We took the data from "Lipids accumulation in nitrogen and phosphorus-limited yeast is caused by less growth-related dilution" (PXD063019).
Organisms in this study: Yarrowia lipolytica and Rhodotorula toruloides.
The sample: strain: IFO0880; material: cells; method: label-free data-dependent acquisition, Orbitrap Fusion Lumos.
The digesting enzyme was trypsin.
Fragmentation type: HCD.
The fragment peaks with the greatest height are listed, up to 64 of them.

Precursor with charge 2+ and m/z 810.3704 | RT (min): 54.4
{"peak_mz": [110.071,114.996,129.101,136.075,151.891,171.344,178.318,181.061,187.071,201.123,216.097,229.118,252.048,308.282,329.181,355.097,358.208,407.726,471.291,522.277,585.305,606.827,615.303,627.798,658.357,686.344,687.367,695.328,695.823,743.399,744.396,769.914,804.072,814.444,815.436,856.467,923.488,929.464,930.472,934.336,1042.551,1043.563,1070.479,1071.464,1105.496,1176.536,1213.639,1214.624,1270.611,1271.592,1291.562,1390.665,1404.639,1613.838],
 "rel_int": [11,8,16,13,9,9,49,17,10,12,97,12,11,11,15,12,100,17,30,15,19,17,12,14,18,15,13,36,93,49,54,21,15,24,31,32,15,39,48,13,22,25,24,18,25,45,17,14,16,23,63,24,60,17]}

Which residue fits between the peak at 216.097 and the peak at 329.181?
That is a gap of 113.084, so it matches leucine or isoleucine (L/I) (residue mass 113.084).

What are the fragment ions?
- 358.208: y3
- 471.291: y4
- 1105.496: y8
- 1176.536: y9
- 1291.562: y10
- 1404.639: y11
- 216.097: b2
- 329.181: b3
- 129.101: y1-18
- 136.075: immonium Y

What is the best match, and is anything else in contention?
SQLDAC(+125.05)NEYLPNK (almost certain)
Another precursor seems to contribute: RNNTVTGIGGGGEGLLDAPIDRDK, charge 3, m/z 809.08; its peaks: b5 585.305, y6 743.399, y7 814.444, b8 856.467, y8 929.464, y9 1042.551, b14 1270.611